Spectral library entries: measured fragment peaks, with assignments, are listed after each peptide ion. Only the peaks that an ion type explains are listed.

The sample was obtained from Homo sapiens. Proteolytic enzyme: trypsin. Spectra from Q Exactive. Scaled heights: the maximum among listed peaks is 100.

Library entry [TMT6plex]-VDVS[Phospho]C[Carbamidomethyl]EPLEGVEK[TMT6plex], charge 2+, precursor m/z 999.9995
183.148; 6 "int(PL-CO)",
211.143; 4 "int(PL)",
230.169; 100 "whole tag",
301.243; 17 "a1",
329.237; 15 "b1",
340.186; 6 "int(EPL)",
376.274; 33 "y1",
444.264; 50 "b2",
487.307; 4 "y2-H2O",
505.318; 15 "y2",
543.333; 5 "b3",
604.383; 4 "y3",
612.356; 8 "b4-H3PO4",
661.403; 16 "y4",
772.380; 5 "b5-H3PO4",
790.452; 9 "y5",
901.427; 13 "b6-H3PO4",
951.005; 33 "prec-H3PO4(2+)",
982.569; 4 "y7-H2O",
1111.562; 5 "b8-H3PO4",
1240.612; 4 "b9-H3PO4",
1457.744; 4 "y11-H3PO4",
1572.764; 3 "y12-H3PO4"
ID confidence: very high

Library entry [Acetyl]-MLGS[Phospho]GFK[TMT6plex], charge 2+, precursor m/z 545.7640
120.081; 65 "imm. F",
143.118; 3 "int(LG-CO)",
146.063; 10 "a1",
171.112; 6 "int(LG)",
174.058; 4 "b1",
230.170; 55 "whole tag",
287.142; 5 "b2",
325.197; 4 "y4-H3PO4(2+)",
353.706; 12 "y5-H3PO4(2+)",
359.247; 4 "y1-NH3",
376.275; 100 "y1",
523.343; 33 "y2",
580.365; 18 "y3",
649.387; 9 "y4-H3PO4",
706.406; 48 "y5-H3PO4",
819.495; 3 "y6-H3PO4"
ID confidence: very high

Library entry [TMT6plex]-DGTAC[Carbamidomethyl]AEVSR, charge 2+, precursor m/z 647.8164
112.087; 15 "imm. R-NH3",
133.043; 9 "imm. C(cam)",
158.092; 27 "y1-NH3",
175.119; 100 "y1",
230.170; 88 "whole tag",
245.124; 11 "y2-NH3",
345.196; 19 "b1",
361.116; 11 "int(C[Carbamidomethyl]AE)",
361.219; 15 "y3",
503.265; 13 "b3",
574.302; 20 "b4",
706.336; 9 "a5",
734.332; 26 "b5",
777.375; 7 "a6",
805.367; 18 "b6",
906.415; 16 "a7",
934.411; 27 "b7",
950.433; 35 "y9"
ID confidence: very high